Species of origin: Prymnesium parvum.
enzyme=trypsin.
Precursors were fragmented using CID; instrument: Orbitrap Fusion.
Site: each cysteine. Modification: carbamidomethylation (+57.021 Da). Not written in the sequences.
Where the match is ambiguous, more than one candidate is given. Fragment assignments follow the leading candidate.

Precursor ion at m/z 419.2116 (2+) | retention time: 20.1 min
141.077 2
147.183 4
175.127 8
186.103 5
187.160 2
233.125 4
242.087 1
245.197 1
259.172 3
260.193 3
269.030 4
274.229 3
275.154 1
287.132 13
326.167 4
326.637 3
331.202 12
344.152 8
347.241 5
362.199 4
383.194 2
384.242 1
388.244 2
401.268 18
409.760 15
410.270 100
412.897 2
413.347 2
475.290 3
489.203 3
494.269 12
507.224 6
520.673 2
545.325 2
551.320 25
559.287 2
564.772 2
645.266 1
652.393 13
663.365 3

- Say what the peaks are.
  y3 +GVR 331.202; y4 +Y 494.269; y7^2 +ATG 362.199; b4 287.132; b5 +G 344.152; b6 +Y 507.224; b6-H2O 489.203

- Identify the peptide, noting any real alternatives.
  GGATGYGVR
Confidence in the match: firm, 99%

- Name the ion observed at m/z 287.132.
  The peak at m/z 287.132 is b4: the first 4 residues (GGAT), charge 1+.

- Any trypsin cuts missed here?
  Missed cleavages: none.

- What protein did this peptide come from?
  Cytosol aminopeptidase domain-containing protein (AB1Y20_015781, A0AB34K1E9), residues 1110 to 1118.

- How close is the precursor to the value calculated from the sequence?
  theoretical_mz=419.2143; error=-6.5 ppm.